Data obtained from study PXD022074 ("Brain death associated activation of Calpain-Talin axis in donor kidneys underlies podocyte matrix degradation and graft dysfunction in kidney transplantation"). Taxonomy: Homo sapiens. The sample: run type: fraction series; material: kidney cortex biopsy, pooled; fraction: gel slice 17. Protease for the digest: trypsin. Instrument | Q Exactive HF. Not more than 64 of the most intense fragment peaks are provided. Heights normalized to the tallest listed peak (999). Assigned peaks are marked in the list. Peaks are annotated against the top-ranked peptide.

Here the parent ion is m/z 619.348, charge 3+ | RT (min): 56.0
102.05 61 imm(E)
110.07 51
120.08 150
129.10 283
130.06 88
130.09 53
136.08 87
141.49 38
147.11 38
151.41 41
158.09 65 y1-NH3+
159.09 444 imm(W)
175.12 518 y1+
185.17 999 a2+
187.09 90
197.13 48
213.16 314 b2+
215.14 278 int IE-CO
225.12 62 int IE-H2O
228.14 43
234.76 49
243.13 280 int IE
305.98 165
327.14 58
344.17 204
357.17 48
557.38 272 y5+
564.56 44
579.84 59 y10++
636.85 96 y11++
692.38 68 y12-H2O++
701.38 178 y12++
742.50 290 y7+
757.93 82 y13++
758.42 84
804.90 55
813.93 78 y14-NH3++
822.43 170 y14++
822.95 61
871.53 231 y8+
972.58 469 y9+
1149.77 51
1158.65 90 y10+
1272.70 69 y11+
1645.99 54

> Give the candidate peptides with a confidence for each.
#1 VIELENWTEGKGLIVR 99%